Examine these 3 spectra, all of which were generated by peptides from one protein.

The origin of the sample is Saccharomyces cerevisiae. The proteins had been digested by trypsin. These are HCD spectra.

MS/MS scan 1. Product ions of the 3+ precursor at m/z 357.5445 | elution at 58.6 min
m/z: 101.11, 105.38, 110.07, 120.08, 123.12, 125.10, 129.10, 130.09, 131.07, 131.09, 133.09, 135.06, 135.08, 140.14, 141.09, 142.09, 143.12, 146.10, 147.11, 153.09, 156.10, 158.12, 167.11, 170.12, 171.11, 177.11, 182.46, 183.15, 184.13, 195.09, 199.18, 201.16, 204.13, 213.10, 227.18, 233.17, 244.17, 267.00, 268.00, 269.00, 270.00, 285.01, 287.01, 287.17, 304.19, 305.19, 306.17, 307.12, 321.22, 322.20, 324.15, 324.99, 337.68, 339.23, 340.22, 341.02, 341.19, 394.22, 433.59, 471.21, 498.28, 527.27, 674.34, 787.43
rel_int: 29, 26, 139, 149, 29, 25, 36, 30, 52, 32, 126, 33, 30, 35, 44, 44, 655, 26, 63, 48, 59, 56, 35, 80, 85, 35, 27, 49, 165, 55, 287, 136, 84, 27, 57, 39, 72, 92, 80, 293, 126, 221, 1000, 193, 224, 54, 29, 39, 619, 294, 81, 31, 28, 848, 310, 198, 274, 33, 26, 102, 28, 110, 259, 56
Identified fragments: 101.11 immonium K, 110.07 immonium H, 120.08 immonium F, 129.10 y1-H2O, 130.09 y1-NH3, 143.12 a2, 147.11 y1, 171.11 b2, 204.13 y2, 337.68 y5(2+), 394.22 y6(2+), 471.21 internal-FWH, 527.27 y4, 674.34 y5, 787.43 y6
Rank 1: GLLIFWHGK (0.99)

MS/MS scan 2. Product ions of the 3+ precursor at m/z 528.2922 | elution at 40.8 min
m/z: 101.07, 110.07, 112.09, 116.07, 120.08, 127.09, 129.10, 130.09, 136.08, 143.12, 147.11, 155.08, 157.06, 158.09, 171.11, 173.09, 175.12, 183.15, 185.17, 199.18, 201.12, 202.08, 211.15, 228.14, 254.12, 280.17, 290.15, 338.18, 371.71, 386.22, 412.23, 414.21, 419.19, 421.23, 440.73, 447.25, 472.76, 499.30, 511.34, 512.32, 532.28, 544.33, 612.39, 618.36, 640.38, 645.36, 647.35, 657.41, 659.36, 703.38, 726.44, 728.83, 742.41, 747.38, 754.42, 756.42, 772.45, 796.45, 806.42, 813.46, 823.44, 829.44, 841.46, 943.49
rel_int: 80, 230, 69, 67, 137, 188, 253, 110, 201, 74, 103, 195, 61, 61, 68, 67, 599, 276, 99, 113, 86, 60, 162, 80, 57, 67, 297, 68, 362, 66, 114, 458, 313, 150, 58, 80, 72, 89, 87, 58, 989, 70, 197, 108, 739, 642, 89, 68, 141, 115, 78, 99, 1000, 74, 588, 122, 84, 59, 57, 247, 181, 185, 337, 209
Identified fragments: 101.07 immonium Q, 112.09 immonium R-NH3, 158.09 y1-NH3, 175.12 y1, 183.15 internal-PL-CO, 202.08 internal-NS, 211.15 internal-PL, 228.14 internal-LN, 290.15 y2, 371.71 y6(2+), 386.22 a3, 412.23 b7-H2O(2+), 414.21 b3, 419.19 y3, 421.23 b7(2+), 532.28 y4, 612.39 a5, 640.38 b5, 645.36 y5, 742.41 y6, 754.42 b6, 813.46 a7, 823.44 b7-H2O, 829.44 y7, 841.46 b7, 943.49 y8
Rank 1: RQELLNSPLIEDR (0.99)

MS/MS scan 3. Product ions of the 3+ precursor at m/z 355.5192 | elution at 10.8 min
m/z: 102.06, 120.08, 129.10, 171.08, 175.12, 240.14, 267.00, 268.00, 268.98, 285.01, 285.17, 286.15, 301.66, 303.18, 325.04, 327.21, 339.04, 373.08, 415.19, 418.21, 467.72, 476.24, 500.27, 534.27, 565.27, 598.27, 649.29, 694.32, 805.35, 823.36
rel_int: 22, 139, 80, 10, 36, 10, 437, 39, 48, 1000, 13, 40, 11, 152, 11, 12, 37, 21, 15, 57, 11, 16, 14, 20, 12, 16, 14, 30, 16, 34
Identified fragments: 102.06 immonium E, 120.08 immonium F, 175.12 y1, 285.17 y2-H2O, 286.15 y2-NH3, 303.18 y2, 418.21 y3, 467.72 y7-NH3(2+), 476.24 y7(2+), 500.27 b4, 565.27 y4, 694.32 y5, 805.35 y6-H2O, 823.36 y6
Rank 1: LKEEFDQR (0.99)

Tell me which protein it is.
DNA-directed RNA polymerase, mitochondrial (RPO41, P13433).

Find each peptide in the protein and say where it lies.
GLLIFWHGK (847-855), LKEEFDQR (1221-1228), RQELLNSPLIEDR (1275-1287).

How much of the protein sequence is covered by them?
The covered part amounts to 30 of 1351 residues (2%).